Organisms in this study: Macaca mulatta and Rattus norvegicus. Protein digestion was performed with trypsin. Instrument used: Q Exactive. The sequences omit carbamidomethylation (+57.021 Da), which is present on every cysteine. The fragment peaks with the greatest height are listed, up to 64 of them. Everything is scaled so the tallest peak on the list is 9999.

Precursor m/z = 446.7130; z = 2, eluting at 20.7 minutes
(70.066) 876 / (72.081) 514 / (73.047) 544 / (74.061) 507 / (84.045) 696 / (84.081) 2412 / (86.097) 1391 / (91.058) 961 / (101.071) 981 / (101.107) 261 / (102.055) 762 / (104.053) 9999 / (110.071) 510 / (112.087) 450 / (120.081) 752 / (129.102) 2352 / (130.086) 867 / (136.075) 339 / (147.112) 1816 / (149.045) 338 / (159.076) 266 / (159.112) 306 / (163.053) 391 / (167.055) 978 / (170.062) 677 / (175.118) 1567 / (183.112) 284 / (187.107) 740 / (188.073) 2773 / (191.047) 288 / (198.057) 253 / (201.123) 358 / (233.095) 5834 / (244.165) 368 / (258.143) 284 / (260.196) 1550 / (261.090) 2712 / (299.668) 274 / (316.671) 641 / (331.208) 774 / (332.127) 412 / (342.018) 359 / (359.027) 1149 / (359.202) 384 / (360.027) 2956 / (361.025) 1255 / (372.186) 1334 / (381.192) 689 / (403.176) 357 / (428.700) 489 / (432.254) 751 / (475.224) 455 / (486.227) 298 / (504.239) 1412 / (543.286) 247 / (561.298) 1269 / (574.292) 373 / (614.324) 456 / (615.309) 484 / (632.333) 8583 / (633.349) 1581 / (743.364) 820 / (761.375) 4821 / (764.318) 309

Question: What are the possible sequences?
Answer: MEAEREK
Probability correct: 99%

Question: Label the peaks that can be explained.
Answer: {"84.045": "Imm-E-H2O", "84.081": "Imm-K-NH3", "101.107": "Imm-K", "102.055": "Imm-E", "104.053": "Imm-M", "112.087": "Imm-R-NH3", "129.102": "y1-H2O", "130.086": "y1-NH3", "147.112": "y1", "233.095": "a2", "258.143": "y2-H2O", "261.090": "b2", "316.671": "y5^2", "332.127": "b3", "372.186": "y6-H2O^2", "381.192": "y6^2", "432.254": "y3", "486.227": "int. EAER", "543.286": "y4-H2O", "561.298": "y4", "614.324": "y5-H2O", "615.309": "y5-NH3", "632.333": "y5", "743.364": "y6-H2O", "761.375": "y6"}

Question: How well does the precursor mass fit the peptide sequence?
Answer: That is an error of -0.6 ppm, since the calculated m/z is 446.7133.

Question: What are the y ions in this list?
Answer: y1, y3, y4, y5 and y6.